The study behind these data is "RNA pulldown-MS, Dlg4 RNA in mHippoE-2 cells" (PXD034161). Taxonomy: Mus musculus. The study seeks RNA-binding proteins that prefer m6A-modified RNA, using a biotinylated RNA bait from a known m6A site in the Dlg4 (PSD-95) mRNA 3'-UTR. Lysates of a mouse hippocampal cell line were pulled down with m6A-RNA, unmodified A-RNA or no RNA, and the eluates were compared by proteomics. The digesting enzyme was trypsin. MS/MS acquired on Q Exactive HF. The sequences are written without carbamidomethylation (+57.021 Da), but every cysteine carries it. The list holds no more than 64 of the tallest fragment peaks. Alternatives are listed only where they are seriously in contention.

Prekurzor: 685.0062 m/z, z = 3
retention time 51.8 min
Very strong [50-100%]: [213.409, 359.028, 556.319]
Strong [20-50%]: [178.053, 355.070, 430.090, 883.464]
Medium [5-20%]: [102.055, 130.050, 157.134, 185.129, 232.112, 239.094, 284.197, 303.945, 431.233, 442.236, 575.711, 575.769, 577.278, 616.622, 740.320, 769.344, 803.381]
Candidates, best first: {"ALVM(ox)PPNSQTDPTEPVGGAR": "90%"}
Chemical formula: C86H141N25O31S; Explained intensity: 33%; Backbone bonds with an ion: 5 of 19; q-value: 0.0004; From protein: Retrotransposon-derived protein PEG10 (Peg10, Q7TN75); Measured neutral mass: 2051.997 Da; Order not fixed by the main ion series: A1-L2, P5-D11, P12-E14, P15-R20
What each peak is: 102.055 immonium E | 157.134 a2 | 185.129 b2 | 284.197 b3 | 431.233 b4 | 442.236 y9^2+ | 556.319 y6 | 803.381 y16-NH3^2+ | 883.464 y9